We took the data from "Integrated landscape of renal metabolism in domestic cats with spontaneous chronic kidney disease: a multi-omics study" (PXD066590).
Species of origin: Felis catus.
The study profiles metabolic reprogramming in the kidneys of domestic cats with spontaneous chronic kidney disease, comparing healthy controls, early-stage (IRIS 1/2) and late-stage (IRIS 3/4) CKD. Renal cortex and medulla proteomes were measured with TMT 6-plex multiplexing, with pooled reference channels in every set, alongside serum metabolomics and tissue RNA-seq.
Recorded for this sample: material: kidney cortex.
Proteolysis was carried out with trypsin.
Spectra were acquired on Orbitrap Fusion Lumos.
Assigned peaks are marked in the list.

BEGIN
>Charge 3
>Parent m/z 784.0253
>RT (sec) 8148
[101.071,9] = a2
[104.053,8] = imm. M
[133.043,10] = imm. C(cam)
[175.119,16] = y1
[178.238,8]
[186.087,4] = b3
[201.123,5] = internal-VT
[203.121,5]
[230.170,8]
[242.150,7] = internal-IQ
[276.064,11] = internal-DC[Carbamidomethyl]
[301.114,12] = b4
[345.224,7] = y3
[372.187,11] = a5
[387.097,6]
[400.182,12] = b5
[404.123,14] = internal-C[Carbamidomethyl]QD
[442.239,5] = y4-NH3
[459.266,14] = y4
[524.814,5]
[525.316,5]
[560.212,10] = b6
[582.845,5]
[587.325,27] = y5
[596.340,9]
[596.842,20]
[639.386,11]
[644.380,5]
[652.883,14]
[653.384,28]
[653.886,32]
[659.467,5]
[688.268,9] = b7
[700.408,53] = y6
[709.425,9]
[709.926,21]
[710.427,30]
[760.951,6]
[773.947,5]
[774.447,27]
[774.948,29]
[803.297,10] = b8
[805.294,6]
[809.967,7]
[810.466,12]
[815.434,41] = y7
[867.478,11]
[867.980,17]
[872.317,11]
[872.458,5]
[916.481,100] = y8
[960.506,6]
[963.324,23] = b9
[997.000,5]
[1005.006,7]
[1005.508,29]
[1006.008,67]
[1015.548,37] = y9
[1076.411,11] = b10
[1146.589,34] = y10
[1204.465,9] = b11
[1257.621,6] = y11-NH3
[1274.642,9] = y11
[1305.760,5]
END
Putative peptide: AGGDVC[Carbamidomethyl]QDC[Carbamidomethyl]IQMVTDIQNAVR - firm
Elemental formula: C93H156N30O35S3; Monoisotopic mass: 2349.0512 Da; Error: +1.2 ppm; Cleavages seen: 17 of 20; Measured neutral mass: 2349.054 Da; Residues whose order the peaks leave open: A1-G3, A19-V20